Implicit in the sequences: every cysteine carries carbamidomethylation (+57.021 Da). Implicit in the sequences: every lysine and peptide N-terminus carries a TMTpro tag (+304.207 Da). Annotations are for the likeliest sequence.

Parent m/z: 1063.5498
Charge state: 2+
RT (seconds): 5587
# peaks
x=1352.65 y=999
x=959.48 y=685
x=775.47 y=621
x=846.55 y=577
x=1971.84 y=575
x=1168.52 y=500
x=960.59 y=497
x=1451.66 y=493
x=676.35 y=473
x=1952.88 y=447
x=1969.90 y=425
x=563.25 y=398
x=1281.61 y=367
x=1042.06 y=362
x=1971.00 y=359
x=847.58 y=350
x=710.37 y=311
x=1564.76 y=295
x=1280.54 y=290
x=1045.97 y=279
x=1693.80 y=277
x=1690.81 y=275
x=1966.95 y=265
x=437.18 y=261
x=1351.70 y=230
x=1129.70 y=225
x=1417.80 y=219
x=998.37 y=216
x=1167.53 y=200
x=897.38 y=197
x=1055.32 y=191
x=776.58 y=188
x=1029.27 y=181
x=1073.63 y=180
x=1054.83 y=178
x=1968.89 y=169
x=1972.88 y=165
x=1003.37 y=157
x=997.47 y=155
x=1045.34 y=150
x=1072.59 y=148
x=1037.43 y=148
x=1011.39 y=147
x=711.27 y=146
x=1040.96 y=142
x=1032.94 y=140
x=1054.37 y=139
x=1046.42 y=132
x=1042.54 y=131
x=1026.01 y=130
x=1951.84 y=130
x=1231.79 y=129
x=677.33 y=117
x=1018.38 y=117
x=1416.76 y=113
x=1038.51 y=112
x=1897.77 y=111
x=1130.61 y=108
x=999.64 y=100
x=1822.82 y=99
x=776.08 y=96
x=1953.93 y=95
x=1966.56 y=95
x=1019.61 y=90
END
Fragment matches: b6 (959.48); b4 (775.47); b5 (846.55); b6 iso1 (960.59); b3 (676.35); b2 (563.25); b5 iso1 (847.58); y6 (710.37); y12 (1280.54); y3 (437.18); y13 (1351.70); b8 (1129.70); y11 (1167.53); y9 (997.47); b7 (1072.59); y10-NH3 (1037.43); y6 iso1 (711.27); y10 (1054.37); b16 (1951.84); b3 iso1 (677.33); b11 (1416.76); y10-NH3 iso1 (1038.51); b8 iso1 (1130.61)
Top candidate: EELVALLGTGEGTDFDR (99%)
Calculated mass: 2125.0864 Da; Precursor error: -0.6 ppm; Cleavages seen: 10 of 16; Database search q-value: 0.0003; Protein: Signal recognition particle receptor FtsY (ftsY, A0A291QGP8); Protein positions: 202-218; Organism: Streptomyces formicae

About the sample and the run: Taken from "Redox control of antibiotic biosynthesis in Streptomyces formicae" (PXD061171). Sample origin: Streptomyces formicae. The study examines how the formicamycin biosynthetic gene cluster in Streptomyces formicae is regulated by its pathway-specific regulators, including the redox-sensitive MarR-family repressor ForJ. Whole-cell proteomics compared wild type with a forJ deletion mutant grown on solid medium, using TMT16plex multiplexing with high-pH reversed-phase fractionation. Experimental condition: material: whole-cell biomass; medium: SFM agar; time: 5 days growth. The proteins had been digested by trypsin. Acquisition details: instrument Orbitrap Eclipse, fragmentation CID. Fragment m/z values are accurate only to about 0.5.